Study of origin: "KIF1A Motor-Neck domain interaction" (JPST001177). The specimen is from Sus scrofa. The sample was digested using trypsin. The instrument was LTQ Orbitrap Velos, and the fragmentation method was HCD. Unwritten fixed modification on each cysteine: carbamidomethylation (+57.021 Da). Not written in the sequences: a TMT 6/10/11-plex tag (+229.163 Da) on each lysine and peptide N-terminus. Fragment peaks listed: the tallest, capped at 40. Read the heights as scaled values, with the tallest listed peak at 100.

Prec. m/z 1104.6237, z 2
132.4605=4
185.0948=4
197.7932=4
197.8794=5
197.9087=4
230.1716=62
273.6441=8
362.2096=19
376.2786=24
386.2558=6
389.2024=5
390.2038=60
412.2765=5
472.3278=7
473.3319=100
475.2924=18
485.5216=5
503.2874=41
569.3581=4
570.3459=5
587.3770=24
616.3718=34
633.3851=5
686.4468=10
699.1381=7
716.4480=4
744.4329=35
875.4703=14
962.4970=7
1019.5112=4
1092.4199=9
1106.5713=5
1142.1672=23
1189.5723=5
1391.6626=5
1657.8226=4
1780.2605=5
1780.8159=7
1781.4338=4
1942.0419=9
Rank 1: CIIQMSGSTTTIVNPK (firm)
Elemental formula: C89[13C]8H168N22[15N]2O29S2 | Monoisotopic mass: 2207.2060 Da | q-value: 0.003
Fragment assignments: [(230.1716, "cleaved tag"), (362.2096, "a1"), (376.2786, "y1"), (390.2038, "b1"), (473.3319, "y2"), (475.2924, "a2"), (503.2874, "b2"), (570.3459, "y3-NH3"), (587.3770, "y3"), (616.3718, "b3"), (686.4468, "y4"), (744.4329, "b4"), (875.4703, "b5"), (962.4970, "b6"), (1106.5713, "b8")]